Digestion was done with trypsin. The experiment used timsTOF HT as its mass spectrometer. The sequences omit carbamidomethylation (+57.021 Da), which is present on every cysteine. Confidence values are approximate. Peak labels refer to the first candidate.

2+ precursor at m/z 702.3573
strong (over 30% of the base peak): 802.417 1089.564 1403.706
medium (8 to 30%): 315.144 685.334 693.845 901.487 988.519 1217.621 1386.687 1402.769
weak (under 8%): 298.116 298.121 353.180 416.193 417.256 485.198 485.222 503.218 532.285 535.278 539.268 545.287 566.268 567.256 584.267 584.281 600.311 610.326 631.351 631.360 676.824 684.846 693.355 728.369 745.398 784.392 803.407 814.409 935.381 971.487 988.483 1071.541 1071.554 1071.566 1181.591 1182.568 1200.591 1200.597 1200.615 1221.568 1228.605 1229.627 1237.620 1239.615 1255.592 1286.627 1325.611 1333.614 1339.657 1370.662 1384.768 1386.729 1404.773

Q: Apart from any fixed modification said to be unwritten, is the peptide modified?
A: No, nothing to report.

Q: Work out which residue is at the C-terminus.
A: It is arginine (R).

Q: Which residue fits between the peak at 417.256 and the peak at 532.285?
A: For a gap of 115.029, the match is aspartate (D), with residue mass 115.027.

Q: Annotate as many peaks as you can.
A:
b2-NH3 298.116
b2 315.144
b3 416.193
y3 417.256
b4-H2O 485.222
b4 503.218
y4 532.285
y10^2 545.287
b5-H2O 584.281
y11-H2O^2 600.311
y5 631.351
precursor-H2O^2 693.355
precursor-NH3^2 693.845
y6-NH3 728.369
y6 745.398
y7 802.417
y8 901.487
y9-NH3 971.487
y9 988.519
y10-H2O 1071.554
y10 1089.564
y11-NH3 1200.597
y11 1217.621
precursor 1403.706

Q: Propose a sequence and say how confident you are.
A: WQTSVGNVDNKR, probability 99%

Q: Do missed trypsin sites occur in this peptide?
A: The sequence shows 1: after K11.

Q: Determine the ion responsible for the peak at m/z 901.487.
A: For m/z 901.487, the assignment is y8: the last 8 residues (VGNVDNKR), charge 1+.

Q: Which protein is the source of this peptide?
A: OmpA family protein (D1632_04170, A0A3M7LHT4), residues 88 to 99 (other genes whose proteins hold it: 1).